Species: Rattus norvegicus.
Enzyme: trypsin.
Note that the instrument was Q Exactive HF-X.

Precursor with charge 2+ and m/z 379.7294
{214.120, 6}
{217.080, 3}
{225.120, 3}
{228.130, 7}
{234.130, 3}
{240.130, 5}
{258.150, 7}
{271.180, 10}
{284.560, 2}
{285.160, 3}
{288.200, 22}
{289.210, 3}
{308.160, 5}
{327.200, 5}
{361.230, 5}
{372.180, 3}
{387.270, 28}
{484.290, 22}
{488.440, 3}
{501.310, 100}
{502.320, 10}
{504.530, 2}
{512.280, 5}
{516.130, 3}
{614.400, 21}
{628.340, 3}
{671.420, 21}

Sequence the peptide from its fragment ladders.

The neutral mass is 757.444 Da for the 2+ precursor at m/z 379.7294.

From a start of water plus a proton (19.018), the y ions read from the C-terminal end:
y2 288.200: +269.182 = a gap consistent with L/I + R
y3 387.270: +99.070 = V
y4 501.310: +114.040 = N
y5 614.400: +113.090 = L/I
y6 671.420: +57.020 = G
How far from the last y ion to MH+? 87.03 = S

Reading, N- to C-terminus: SGLNV[269.182 Da] (unresolved stretches are given as masses). Each L may be isoleucine.

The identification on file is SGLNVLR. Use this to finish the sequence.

LR accounts for the 269.182 gap (calc. 269.185).
The peptide's calculated mass is 757.445 Da.

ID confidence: 99%
Identified fragments: 288.20 = y2, 387.27 = y3, 501.31 = y4, 614.40 = y5, 671.42 = y6, 258.15 = b3, 271.18 = y2-NH3, 484.29 = y4-NH3, 240.13 = b3-H2O, 214.12 = internal NV, 327.20 = internal LNV